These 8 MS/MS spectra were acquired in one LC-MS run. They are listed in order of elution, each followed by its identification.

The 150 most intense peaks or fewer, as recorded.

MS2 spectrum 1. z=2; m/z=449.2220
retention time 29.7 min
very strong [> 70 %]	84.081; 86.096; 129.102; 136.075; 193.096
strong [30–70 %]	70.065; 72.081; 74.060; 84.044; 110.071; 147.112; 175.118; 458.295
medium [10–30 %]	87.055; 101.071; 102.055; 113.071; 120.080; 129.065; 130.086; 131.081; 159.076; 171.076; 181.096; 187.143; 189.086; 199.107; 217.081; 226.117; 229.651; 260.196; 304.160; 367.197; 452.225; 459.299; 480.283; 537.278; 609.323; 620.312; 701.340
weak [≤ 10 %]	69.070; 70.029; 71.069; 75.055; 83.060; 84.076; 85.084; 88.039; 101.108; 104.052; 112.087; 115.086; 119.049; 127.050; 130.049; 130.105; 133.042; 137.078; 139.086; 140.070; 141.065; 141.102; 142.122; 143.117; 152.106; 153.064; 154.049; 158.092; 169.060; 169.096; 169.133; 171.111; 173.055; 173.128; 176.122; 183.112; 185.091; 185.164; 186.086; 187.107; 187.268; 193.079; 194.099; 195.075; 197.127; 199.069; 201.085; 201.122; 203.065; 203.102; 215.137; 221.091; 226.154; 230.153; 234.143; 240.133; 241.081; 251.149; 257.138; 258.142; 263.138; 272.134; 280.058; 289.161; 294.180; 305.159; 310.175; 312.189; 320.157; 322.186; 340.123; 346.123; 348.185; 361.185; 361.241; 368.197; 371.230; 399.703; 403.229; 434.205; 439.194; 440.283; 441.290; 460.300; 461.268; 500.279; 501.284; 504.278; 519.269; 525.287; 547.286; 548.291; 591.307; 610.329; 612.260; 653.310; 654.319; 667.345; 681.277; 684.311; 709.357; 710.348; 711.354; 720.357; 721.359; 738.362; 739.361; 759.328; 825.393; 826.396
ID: ASEELGYK picked at isotope +1 [98%]
Modified residues: none
Formula: C39H61N9O15
Theoretical neutral mass: 895.4287 Da
Explained intensity: 40%
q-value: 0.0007
Organism: Mytilus edulis
Annotation:
* 147.112 = y(1)
* 310.175 = y(2)
* 367.197 = y(3)
* 480.283 = y(4)
* 609.323 = y(5)
* 738.362 = y(6)
* 825.393 = y(7)
* 159.076 = b(2)
* 129.102 = y(1)-H2O
* 130.086 = y(1)-NH3
* 591.307 = y(5)-H2O
* 720.357 = y(6)-H2O
* 141.065 = b(2)-H2O
* 131.081 = a(2)
* 346.123 = internal SEE
* 84.044 = immonium E-H2O
* 84.081 = immonium K-NH3
* 86.096 = immonium L/I
* 101.108 = immonium K
* 102.055 = immonium E
* 136.075 = immonium Y
* 85.084 = immonium K-NH3+i
* 130.105 = y(1)-H2O+i
* 137.078 = immonium Y+i
* 368.197 = y(3)+i
* 610.329 = y(5)+i
* 721.359 = y(6)-H2O+i
* 739.361 = y(6)+i
* 826.396 = y(7)+i

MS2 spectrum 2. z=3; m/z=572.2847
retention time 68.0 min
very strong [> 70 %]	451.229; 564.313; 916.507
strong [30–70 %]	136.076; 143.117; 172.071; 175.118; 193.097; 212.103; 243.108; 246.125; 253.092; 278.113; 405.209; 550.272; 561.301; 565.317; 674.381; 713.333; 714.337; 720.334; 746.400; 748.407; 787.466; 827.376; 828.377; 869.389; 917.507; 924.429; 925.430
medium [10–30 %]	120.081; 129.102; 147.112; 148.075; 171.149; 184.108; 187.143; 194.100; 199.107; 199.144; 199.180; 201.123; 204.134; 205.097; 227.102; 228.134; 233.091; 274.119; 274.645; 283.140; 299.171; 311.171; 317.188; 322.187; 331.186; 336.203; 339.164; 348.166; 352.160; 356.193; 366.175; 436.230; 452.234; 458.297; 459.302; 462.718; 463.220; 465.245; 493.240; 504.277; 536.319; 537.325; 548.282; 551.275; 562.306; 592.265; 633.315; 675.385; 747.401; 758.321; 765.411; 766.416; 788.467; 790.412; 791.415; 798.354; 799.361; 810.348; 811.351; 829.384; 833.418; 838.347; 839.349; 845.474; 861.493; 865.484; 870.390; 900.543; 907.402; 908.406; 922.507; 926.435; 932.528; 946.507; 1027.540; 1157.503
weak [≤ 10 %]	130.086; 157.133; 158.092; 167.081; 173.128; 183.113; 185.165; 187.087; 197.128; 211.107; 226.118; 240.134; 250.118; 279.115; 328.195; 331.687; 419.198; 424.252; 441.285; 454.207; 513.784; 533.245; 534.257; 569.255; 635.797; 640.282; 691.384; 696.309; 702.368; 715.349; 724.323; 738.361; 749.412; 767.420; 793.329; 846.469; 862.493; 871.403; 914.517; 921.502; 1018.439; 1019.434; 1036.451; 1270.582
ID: VVHDLPEPNYNNFR picked at isotope +1 [99%]
Modified residues: none
Formula: C77H112N22O23
Theoretical neutral mass: 1712.8271 Da
Explained intensity: 38%
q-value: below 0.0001
Annotation:
* 175.118 = y(1)
* 322.187 = y(2)
* 436.230 = y(3)
* 550.272 = y(4)
* 713.333 = y(5)
* 827.376 = y(6)
* 924.429 = y(7)
* 462.718 = y(7)(2+)
* 199.144 = b(2)
* 336.203 = b(3)
* 451.229 = b(4)
* 226.118 = b(4)(2+)
* 564.313 = b(5)
* 331.186 = b(6)(2+)
* 790.412 = b(7)
* 158.092 = y(1)-NH3
* 419.198 = y(3)-NH3
* 533.245 = y(4)-NH3
* 696.309 = y(5)-NH3
* 810.348 = y(6)-NH3
* 907.402 = y(7)-NH3
* 454.207 = y(7)-NH3(2+)
* 1036.451 = y(8)-NH3
* 171.149 = a(2)
* 536.319 = a(5)
* 352.160 = internal VHD
* 366.175 = internal HDL
* 465.245 = internal VHDL
* 120.081 = immonium F
* 136.076 = immonium Y
* 331.687 = b(6)(2+)+i
* 452.234 = b(4)+i
* 463.220 = y(7)(2+)+i
* 537.325 = a(5)+i
* 551.275 = y(4)+i
* 565.317 = b(5)+i
* 714.337 = y(5)+i
* 791.415 = b(7)+i
* 811.351 = y(6)-NH3+i
* 828.377 = y(6)+i
* 829.384 = y(6)+2i
* 908.406 = y(7)-NH3+i
* 925.430 = y(7)+i
* 926.435 = y(7)+2i

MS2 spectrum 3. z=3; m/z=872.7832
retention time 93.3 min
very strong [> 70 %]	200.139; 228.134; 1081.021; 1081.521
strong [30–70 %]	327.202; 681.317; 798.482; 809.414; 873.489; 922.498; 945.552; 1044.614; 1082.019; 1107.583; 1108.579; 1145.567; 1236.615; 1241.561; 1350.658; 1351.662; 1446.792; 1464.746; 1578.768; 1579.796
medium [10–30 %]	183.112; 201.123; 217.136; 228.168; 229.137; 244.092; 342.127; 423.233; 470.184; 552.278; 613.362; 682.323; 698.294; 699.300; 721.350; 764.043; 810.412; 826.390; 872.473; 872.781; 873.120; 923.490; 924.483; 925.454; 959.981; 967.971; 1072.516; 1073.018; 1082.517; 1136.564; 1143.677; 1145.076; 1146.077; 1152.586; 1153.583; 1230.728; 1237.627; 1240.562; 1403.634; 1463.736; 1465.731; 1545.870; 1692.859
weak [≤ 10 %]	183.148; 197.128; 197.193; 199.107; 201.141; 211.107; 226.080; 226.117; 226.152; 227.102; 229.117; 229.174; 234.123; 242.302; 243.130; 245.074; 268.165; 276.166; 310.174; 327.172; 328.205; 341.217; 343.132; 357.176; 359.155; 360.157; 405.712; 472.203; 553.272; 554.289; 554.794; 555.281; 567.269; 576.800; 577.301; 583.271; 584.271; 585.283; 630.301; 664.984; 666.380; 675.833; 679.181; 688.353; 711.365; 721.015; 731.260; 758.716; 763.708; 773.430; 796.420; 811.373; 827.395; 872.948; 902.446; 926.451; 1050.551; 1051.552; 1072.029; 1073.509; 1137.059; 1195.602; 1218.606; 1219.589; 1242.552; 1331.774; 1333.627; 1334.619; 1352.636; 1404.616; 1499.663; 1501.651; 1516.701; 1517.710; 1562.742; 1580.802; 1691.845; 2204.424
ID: NLVKPEDQLDLNEGQLKEEFTR picked at isotope +1 [99%]
Modified residues: none
Formula: C113H183N31O40
Theoretical neutral mass: 2614.3239 Da
Explained intensity: 63%
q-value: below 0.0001
Organism: Mytilus edulis
Annotation:
* 276.166 = y(2)
* 423.233 = y(3)
* 552.278 = y(4)
* 681.317 = y(5)
* 809.414 = y(6)
* 922.498 = y(7)
* 1050.551 = y(8)
* 1107.583 = y(9)
* 554.289 = y(9)(2+)
* 1236.615 = y(10)
* 1350.658 = y(11)
* 675.833 = y(11)(2+)
* 1463.736 = y(12)
* 1578.768 = y(13)
* 1691.845 = y(14)
* 967.971 = y(16)(2+)
* 1081.021 = y(18)(2+)
* 1145.076 = y(19)(2+)
* 228.134 = b(2)
* 327.202 = b(3)
* 796.420 = b(7)
* 924.483 = b(8)
* 1152.586 = b(10)
* 576.800 = b(10)(2+)
* 1218.606 = y(10)-H2O
* 1219.589 = y(10)-NH3
* 1333.627 = y(11)-NH3
* 1072.029 = y(18)-H2O(2+)
* 1072.516 = y(18)-NH3(2+)
* 1136.564 = y(19)-NH3(2+)
* 211.107 = b(2)-NH3
* 310.174 = b(3)-NH3
* 268.165 = b(5)-NH3(2+)
* 200.139 = a(2)
* 199.107 = internal PE-CO
* 201.123 = internal LD-CO
* 226.152 = internal KP
* 227.102 = internal PE
* 228.168 = internal VK
* 229.117 = internal LD
* 244.092 = internal DQ
* 245.074 = internal ED
* 342.127 = internal PED
* 357.176 = internal DQL
* 470.184 = internal PEDQ
* 472.203 = internal DQLD
* 583.271 = internal PEDQL
* 698.294 = internal PEDQLD
* 201.141 = a(2)+i
* 229.137 = b(2)+i
* 229.174 = internal VK+i
* 328.205 = b(3)+i
* 343.132 = internal PED+i
* 554.794 = y(9)(2+)+i
* 577.301 = b(10)(2+)+i
* 584.271 = internal PEDQL+i
* 682.323 = y(5)+i
* 699.300 = internal PEDQLD+i
* 810.412 = y(6)+i
* 1051.552 = y(8)+i
* 1073.018 = y(18)-NH3(2+)+i
* 1081.521 = y(18)(2+)+i
* 1082.019 = y(18)(2+)+2i
* 1082.517 = y(18)(2+)+3i
* 1108.579 = y(9)+i
* 1137.059 = y(19)-NH3(2+)+i
* 1153.583 = b(10)+i
* 1237.627 = y(10)+i
* 1334.619 = y(11)-NH3+i
* 1351.662 = y(11)+i
* 1464.746 = y(12)+i
* 1692.859 = y(14)+i

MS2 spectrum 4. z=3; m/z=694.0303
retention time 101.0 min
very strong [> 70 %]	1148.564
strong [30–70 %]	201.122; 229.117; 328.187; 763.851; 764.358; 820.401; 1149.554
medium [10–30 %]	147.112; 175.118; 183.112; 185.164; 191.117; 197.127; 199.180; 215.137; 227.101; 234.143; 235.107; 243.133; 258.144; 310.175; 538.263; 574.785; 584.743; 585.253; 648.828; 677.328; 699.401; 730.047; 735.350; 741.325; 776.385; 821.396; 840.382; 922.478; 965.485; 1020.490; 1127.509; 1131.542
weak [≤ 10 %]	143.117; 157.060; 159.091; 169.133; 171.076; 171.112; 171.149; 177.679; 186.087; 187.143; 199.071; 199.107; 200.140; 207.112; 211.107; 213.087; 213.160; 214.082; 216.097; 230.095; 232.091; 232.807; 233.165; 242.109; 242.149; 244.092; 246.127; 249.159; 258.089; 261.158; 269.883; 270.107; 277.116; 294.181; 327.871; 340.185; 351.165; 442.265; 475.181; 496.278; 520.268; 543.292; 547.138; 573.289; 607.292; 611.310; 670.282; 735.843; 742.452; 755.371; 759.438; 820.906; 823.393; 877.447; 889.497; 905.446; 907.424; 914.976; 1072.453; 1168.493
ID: EVVIIGSSFPEIRN(deam)GNGYK [90%]; EVVIIGSSFPEIRNGN(deam)GYK [5%]
The fragments leave the site open.
Modified residues: deamidation on N14
Formula: C93H146N24O30
Theoretical neutral mass: 2079.0637 Da
Explained intensity: 43%
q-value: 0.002
Organism: Mytilus edulis
Annotation, assuming the first:
* 147.112 = y(1)
* 310.175 = y(2)
* 538.263 = y(5)
* 922.478 = y(8)
* 1148.564 = y(10)
* 574.785 = y(10)(2+)
* 735.350 = y(13)(2+)
* 763.851 = y(14)(2+)
* 820.401 = y(15)(2+)
* 229.117 = b(2)
* 328.187 = b(3)
* 905.446 = y(8)-NH3
* 1131.542 = y(10)-NH3
* 211.107 = b(2)-H2O
* 877.447 = b(17)-NH3(2+)
* 201.122 = a(2)
* 214.082 = internal GSS-H2O
* 232.091 = internal GSS
* 258.144 = internal IGS
* 340.185 = internal PEI
* 611.310 = internal PEIRN(deam)
* 764.358 = y(14)(2+)+i
* 820.906 = y(15)(2+)+i

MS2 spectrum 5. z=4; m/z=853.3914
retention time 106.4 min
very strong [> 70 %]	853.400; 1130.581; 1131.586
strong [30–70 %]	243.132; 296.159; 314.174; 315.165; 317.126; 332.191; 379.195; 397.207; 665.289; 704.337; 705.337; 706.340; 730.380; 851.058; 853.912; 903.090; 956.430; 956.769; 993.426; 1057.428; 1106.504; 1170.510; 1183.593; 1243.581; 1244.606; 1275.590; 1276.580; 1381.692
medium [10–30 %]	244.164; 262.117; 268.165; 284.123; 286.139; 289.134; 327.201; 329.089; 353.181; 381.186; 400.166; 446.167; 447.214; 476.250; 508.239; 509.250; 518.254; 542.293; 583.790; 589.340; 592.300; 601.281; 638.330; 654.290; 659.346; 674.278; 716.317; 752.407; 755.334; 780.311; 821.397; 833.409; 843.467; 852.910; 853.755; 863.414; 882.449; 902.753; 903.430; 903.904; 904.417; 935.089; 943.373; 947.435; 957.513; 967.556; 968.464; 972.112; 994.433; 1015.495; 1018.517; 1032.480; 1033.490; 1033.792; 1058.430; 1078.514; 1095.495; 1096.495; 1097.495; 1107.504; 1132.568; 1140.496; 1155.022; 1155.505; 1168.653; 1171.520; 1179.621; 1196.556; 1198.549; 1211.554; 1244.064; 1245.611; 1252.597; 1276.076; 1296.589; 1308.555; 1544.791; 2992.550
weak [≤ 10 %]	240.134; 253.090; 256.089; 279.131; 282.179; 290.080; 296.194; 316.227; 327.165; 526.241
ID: ELATEC(cam)GVELDEEKTAVIDHLNYDM(ox)ADQGK picked at isotope +1 [95%]
Modified residues: carbamidomethylation on C6 and oxidation on M25
Formula: C142H225N37O56S2
Theoretical neutral mass: 3408.5337 Da
Explained intensity: 35%
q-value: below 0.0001
Annotation:
* 332.191 = y(3)
* 447.214 = y(4)
* 518.254 = y(5)
* 665.289 = y(6)
* 780.311 = y(7)
* 943.373 = y(8)
* 1057.428 = y(9)
* 1170.510 = y(10)
* 654.290 = y(11)(2+)
* 903.904 = y(16)(2+)
* 1032.480 = y(18)(2+)
* 1275.590 = y(22)(2+)
* 902.753 = y(24)(3+)
* 243.132 = b(2)
* 314.174 = b(3)
* 315.165 = y(3)-NH3
* 716.317 = y(7)-CH4SO
* 993.426 = y(9)-CH4SO
* 1106.504 = y(10)-CH4SO
* 1243.581 = y(22)-CH4SO(2+)
* 296.159 = b(3)-H2O
* 397.207 = b(4)-H2O
* 526.241 = b(5)-H2O
* 286.139 = internal GVE
* 317.126 = internal C(cam)GV
* 446.167 = internal EC(cam)GV
* 903.090 = y(24)(3+)+i
* 903.430 = y(24)(3+)+2i
* 994.433 = y(9)-CH4SO+i
* 1058.430 = y(9)+i
* 1107.504 = y(10)-CH4SO+i
* 1171.520 = y(10)+i

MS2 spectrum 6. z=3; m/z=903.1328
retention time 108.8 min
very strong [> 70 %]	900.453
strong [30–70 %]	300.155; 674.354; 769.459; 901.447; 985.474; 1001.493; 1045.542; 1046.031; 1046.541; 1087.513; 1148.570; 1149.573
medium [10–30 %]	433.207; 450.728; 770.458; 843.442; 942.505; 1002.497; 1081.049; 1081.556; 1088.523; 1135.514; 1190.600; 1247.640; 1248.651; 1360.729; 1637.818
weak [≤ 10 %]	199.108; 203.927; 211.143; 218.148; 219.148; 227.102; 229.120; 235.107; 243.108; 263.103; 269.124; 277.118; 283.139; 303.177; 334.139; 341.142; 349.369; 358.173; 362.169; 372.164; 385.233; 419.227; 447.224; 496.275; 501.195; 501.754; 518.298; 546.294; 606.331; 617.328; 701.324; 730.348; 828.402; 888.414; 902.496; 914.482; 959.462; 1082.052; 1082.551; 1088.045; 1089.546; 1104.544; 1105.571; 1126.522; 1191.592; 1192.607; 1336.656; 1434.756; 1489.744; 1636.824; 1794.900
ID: ALDFVAPGNGKFELVFTPEGGKEQR picked at isotope +1 [95%]
Modified residues: none
Formula: C123H188N32O37
Theoretical neutral mass: 2705.3813 Da
Explained intensity: 53%
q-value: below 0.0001
Organism: Mytilus edulis
Annotation:
* 303.177 = y(2)
* 674.354 = y(6)
* 900.453 = y(8)
* 450.728 = y(8)(2+)
* 1001.493 = y(9)
* 1148.570 = y(10)
* 1247.640 = y(11)
* 1360.729 = y(12)
* 1489.744 = y(13)
* 1636.824 = y(14)
* 1081.049 = y(20)(2+)
* 300.155 = b(3)
* 447.224 = b(4)
* 546.294 = b(5)
* 617.328 = b(6)
* 1045.542 = b(20)(2+)
* 419.227 = a(4)
* 518.298 = a(5)
* 199.108 = internal TP
* 227.102 = internal PE
* 229.120 = internal LD
* 235.107 = internal DF-CO
* 263.103 = internal DF
* 269.124 = internal PGN
* 277.118 = internal FE
* 341.142 = internal PEGG
* 362.169 = internal DFV
* 433.207 = internal DFVA
* 1002.497 = y(9)+i
* 1081.556 = y(20)(2+)+i
* 1082.052 = y(20)(2+)+2i
* 1082.551 = y(20)(2+)+3i
* 1149.573 = y(10)+i
* 1248.651 = y(11)+i
* 1637.818 = y(14)+i

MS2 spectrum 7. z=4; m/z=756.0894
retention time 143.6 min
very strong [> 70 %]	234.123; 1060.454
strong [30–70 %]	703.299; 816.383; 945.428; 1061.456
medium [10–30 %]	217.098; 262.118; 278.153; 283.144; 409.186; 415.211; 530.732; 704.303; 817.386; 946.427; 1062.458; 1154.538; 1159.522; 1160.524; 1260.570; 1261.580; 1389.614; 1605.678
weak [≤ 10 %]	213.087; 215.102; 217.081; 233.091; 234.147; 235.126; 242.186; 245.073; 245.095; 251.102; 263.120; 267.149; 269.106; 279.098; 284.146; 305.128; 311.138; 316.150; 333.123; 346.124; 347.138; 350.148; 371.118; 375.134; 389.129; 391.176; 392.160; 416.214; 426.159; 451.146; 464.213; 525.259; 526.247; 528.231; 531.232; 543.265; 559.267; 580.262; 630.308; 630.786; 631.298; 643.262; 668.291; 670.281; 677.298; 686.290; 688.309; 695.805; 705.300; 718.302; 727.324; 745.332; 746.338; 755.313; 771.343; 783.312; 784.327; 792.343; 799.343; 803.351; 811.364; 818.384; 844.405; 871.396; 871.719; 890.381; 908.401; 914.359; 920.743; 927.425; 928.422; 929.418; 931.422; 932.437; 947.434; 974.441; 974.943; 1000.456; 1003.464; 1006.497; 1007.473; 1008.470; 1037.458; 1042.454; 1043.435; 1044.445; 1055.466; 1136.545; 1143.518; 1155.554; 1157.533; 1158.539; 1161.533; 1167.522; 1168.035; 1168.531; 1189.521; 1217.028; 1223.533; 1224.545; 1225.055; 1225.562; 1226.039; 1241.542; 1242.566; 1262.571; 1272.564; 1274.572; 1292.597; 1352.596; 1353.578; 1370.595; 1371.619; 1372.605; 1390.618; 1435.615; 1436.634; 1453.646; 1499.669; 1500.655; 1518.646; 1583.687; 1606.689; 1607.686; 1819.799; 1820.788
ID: NFFYDGDTLKDVSEETVDELC(cam)QHMK picked at isotope +1 [99%]
Modified residues: carbamidomethylation on C21
Formula: C130H194N32O47S2
Theoretical neutral mass: 3019.3216 Da
Explained intensity: 70%
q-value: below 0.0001
Organism: Mytilus edulis
Annotation:
* 278.153 = y(2)
* 415.211 = y(3)
* 543.265 = y(4)
* 703.299 = y(5)
* 816.383 = y(6)
* 945.428 = y(7)
* 1060.454 = y(8)
* 530.732 = y(8)(2+)
* 1159.522 = y(9)
* 580.262 = y(9)(2+)
* 1260.570 = y(10)
* 630.786 = y(10)(2+)
* 1389.614 = y(11)
* 1518.646 = y(12)
* 1605.678 = y(13)
* 803.351 = y(13)(2+)
* 974.441 = y(16)(2+)
* 1167.522 = y(20)(2+)
* 871.396 = y(22)(3+)
* 1453.646 = y(24)(2+)
* 727.324 = y(24)(4+)
* 262.118 = b(2)
* 409.186 = b(3)
* 525.259 = y(4)-H2O
* 526.247 = y(4)-NH3
* 927.425 = y(7)-H2O
* 464.213 = y(7)-H2O(2+)
* 1043.435 = y(8)-NH3
* 1242.566 = y(10)-H2O
* 1500.655 = y(12)-H2O
* 245.095 = b(2)-NH3
* 391.176 = b(3)-H2O
* 392.160 = b(3)-NH3
* 234.123 = a(2)
* 215.102 = internal DV
* 217.081 = internal DT
* 242.186 = internal LK
* 251.102 = internal YD-CO
* 269.106 = internal HM
* 279.098 = internal YD
* 283.144 = internal FY-CO
* 311.138 = internal FY
* 316.150 = internal VSE
* 346.124 = internal SEE
* 389.129 = internal DGDT
* 451.146 = internal YDGD
* 235.126 = a(2)+i
* 263.120 = b(2)+i
* 284.146 = internal FY-CO+i
* 416.214 = y(3)+i
* 531.232 = y(8)(2+)+i
* 704.303 = y(5)+i
* 705.300 = y(5)+2i
* 817.386 = y(6)+i
* 818.384 = y(6)+2i
* 928.422 = y(7)-H2O+i
* 929.418 = y(7)-H2O+2i
* 946.427 = y(7)+i
* 947.434 = y(7)+2i
* 974.943 = y(16)(2+)+i
* 1044.445 = y(8)-NH3+i
* 1061.456 = y(8)+i
* 1062.458 = y(8)+2i
* 1160.524 = y(9)+i
* 1161.533 = y(9)+2i
* 1261.580 = y(10)+i
* 1390.618 = y(11)+i
* 1606.689 = y(13)+i
* 1607.686 = y(13)+2i

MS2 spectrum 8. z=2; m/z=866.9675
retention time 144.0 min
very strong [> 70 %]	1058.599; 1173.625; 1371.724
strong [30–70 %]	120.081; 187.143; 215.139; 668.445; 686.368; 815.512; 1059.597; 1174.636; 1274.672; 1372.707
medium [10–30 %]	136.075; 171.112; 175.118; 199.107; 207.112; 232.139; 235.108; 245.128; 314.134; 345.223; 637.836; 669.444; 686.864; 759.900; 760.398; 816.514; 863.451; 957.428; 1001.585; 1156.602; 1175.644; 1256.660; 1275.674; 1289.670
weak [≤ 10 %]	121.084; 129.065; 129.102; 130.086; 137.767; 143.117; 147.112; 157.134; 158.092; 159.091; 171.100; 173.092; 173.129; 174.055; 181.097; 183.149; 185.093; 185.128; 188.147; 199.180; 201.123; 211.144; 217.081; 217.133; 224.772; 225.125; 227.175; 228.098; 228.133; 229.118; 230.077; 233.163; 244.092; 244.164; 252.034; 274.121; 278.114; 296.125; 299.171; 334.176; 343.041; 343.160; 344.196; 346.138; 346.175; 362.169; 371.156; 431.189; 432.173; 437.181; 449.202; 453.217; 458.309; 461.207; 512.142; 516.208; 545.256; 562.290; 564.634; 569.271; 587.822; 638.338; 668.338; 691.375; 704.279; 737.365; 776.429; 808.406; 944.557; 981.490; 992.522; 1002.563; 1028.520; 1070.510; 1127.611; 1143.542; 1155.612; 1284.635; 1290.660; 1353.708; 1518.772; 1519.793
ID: TIFPTN(deam)GGEFPLILGR [99%]
Modified residues: deamidation on N6
Formula: C81H125N19O23
Theoretical neutral mass: 1731.9196 Da
Explained intensity: 75%
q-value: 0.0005
Organism: Mytilus edulis
Annotation:
* 175.118 = y(1)
* 232.139 = y(2)
* 345.223 = y(3)
* 458.309 = y(4)
* 668.445 = y(6)
* 815.512 = y(7)
* 944.557 = y(8)
* 1001.585 = y(9)
* 1058.599 = y(10)
* 1173.625 = y(11)
* 1274.672 = y(12)
* 637.836 = y(12)(2+)
* 1371.724 = y(13)
* 686.368 = y(13)(2+)
* 759.900 = y(14)(2+)
* 215.139 = b(2)
* 158.092 = y(1)-NH3
* 1155.612 = y(11)-H2O
* 1156.602 = y(11)-NH3
* 1256.660 = y(12)-H2O
* 1353.708 = y(13)-H2O
* 344.196 = b(3)-H2O
* 187.143 = a(2)
* 143.117 = internal LG-CO
* 171.112 = internal LG
* 181.097 = internal PT-H2O
* 183.149 = internal PL-CO
* 199.107 = internal PT
* 199.180 = internal LI-CO
* 211.144 = internal PL
* 217.081 = internal TN(deam)
* 217.133 = internal FP-CO
* 227.175 = internal LI
* 230.077 = internal N(deam)GG
* 244.092 = internal GGE
* 245.128 = internal FP
* 296.125 = internal PTN(deam)-H2O
* 314.134 = internal PTN(deam)
* 346.175 = internal FPT
* 371.156 = internal PTN(deam)G
* 431.189 = internal GEFP
* 120.081 = immonium F
* 121.084 = immonium F+i
* 188.147 = a(2)+i
* 638.338 = y(12)(2+)+i
* 669.444 = y(6)+i
* 686.864 = y(13)(2+)+i
* 760.398 = y(14)(2+)+i
* 816.514 = y(7)+i
* 1059.597 = y(10)+i
* 1174.636 = y(11)+i
* 1175.644 = y(11)+2i
* 1275.674 = y(12)+i

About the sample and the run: The sample material stems from Mytilus edulis. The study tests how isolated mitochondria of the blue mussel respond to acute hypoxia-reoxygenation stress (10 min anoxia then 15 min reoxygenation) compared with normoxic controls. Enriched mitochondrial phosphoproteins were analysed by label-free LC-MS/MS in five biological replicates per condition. Sample details: material: digestive gland mitochondria; extract: phosphoprotein enrichment; treatment: hypoxia-reoxygenation (10 min anoxia, 15 min reoxygenation). The digestion used trypsin. Acquisition was done on Q Exactive.